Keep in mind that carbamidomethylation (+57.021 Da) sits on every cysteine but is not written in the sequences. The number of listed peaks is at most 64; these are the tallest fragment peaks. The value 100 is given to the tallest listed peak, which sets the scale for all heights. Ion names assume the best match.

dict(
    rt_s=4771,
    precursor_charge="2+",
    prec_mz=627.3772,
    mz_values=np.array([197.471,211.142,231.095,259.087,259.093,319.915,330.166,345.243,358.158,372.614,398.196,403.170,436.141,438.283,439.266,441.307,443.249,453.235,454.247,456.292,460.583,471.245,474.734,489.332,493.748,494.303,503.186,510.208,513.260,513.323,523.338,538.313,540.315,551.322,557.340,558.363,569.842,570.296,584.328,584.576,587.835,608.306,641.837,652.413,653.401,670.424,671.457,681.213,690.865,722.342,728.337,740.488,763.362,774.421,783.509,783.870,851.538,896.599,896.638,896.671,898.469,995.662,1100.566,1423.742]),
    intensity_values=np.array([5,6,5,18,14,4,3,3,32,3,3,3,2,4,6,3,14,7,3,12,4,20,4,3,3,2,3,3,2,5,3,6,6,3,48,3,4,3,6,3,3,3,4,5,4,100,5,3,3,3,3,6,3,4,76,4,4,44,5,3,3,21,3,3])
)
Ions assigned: 456.29 = y4; 557.34 = y5; 670.42 = y6; 783.51 = y7; 896.60 = y8; 995.66 = y9; 259.09 = b2; 358.16 = b3; 471.25 = b4; 584.33 = b5; 438.28 = y4-H2O; 439.27 = y4-NH3; 540.32 = y5-NH3; 652.41 = y6-H2O; 653.40 = y6-NH3; 489.33 = y9-H2O^2; 453.24 = b4-H2O; 231.10 = a2; 330.17 = a3; 443.25 = a4; 211.14 = int. PI; 441.31 = int. LILT
Candidate sequences:
1. EEVLILTPIAR, probability 99%
Modified residues: none; Calculated mass: 1252.7391 Da; Precursor mass error: +0.6 ppm; Matched intensity: 73%; Cleavages seen: 6 of 10; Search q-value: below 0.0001; Taxon: Schizosaccharomyces pombe; Neutral mass: 1252.740 Da; Order not shown by the fragments: P8-R11

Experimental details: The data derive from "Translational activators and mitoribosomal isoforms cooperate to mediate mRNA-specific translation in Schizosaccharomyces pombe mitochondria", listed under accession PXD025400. Source organism: Schizosaccharomyces pombe 927. Anti-cMyc immunoprecipitation from mitochondria (Mg2+), short SDS-PAGE migration, Coomassie staining, in-gel trypsin digestion; nanoElute C18 Aurora column 100 min gradient, timsTOF Pro PASEF DDA, m/z 100-1700. Conditions of this sample: material: mitochondria; extract: anti-cMyc immunoprecipitate. Protease: trypsin. The mass spectrometer was timsTOF Pro.